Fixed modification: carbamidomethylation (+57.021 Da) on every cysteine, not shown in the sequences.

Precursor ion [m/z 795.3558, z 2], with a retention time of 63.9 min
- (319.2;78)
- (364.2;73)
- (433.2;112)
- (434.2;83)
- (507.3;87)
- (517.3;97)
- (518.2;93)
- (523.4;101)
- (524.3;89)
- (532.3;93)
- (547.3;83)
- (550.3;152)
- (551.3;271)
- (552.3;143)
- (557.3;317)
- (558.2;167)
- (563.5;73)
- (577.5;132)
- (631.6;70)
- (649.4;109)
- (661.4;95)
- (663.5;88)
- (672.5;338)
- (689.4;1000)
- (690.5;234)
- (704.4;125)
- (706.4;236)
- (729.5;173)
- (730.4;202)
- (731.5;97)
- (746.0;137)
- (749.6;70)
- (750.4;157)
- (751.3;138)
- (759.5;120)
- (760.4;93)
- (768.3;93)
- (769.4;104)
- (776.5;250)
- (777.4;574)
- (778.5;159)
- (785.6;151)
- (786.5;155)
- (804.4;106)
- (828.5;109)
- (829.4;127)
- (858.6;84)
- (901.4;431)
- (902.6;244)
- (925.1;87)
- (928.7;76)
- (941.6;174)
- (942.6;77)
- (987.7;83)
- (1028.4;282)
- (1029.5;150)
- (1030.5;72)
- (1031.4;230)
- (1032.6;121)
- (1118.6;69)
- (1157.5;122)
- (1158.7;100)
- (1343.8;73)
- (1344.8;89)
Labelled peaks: y6+ (689.4); b7+ (901.4); y11++ (672.5); y9+ (1028.4); y6+ isotope (690.5); y9+ isotope (1029.5); y12++ (746.0); y10+ (1157.5); b3+ (433.2); b5+ (649.4); y7+ (804.4); y10+ isotope (1158.7); b6-H2O+ (768.3); y11+ (1343.8)
Top candidate: VFWESHDPTQGMR
Est. probability: 0.90
Intensity explained: 32%
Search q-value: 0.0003
Source protein: Peptide methionine sulfoxide reductase MsrA (msrA, Q1CWQ0)
Species: Myxococcus xanthus
Order taken from the database: P8-R13

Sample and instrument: The sample material stems from Myxococcus xanthus DK 1622. Sample conditions: strain: DK1622; material: colony cells from interaction zone; medium: CTT agar (1.5%); pairing: wild type with wild type (non-boundary); genotype: wild type. Digestion protease: trypsin. The peptide ions were fragmented by CID; the mass spectrometer was LTQ Orbitrap Velos. Fragment masses are of low resolution, good to about 0.5 m/z.